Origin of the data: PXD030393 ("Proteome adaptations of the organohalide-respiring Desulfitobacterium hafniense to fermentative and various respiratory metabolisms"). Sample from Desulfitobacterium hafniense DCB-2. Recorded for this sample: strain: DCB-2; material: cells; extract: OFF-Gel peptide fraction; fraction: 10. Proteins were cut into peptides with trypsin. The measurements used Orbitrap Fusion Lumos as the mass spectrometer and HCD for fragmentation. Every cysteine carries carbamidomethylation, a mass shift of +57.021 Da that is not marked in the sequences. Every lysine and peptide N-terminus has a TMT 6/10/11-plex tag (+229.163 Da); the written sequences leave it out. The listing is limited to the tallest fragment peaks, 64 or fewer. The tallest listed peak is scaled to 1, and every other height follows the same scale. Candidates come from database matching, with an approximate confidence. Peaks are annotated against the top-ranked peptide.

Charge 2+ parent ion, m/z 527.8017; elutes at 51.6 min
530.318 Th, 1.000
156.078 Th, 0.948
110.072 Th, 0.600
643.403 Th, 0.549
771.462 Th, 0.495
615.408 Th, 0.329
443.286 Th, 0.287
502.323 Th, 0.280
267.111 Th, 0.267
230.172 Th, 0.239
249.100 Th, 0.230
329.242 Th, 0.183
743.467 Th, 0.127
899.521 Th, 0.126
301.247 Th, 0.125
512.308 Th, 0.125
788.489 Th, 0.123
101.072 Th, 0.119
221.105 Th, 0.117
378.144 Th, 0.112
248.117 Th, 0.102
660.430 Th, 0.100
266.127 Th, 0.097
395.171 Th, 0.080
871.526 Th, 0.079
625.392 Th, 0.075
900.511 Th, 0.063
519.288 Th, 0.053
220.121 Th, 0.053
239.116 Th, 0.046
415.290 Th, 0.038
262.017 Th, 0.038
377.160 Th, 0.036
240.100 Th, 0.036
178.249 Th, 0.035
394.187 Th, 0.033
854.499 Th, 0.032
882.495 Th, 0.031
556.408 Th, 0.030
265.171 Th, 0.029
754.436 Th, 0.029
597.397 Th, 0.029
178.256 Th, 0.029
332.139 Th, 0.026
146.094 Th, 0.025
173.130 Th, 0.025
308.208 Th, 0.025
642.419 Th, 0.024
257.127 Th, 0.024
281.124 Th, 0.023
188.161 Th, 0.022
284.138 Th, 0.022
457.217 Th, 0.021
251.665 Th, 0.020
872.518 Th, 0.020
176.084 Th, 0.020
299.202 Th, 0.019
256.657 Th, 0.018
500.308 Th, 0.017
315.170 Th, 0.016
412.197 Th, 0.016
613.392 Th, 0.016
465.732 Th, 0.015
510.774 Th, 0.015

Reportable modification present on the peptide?
No.

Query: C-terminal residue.
It is histidine (H).

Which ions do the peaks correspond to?
b3: 530.318
y1: 156.078
imm. H: 110.072
b4: 643.403
b5: 771.462
a4: 615.408
b2: 443.286
a3: 502.323
y2-NH3: 267.111
tag ion: 230.172
b1: 329.242
a5: 743.467
b6: 899.521
a1: 301.247
b3-H2O: 512.308
imm. Q: 101.072
y2-H2O: 266.127
y3-NH3: 395.171
a6: 871.526
b4-H2O: 625.392
prec-NH3^2: 519.288
a2: 415.290
y3-H2O: 394.187
b6-NH3: 882.495
b5-NH3: 754.436
int(QQ): 257.127
y2: 284.138
int(NSI): 315.170
y3: 412.197

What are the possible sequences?
VNSIQQH - 99%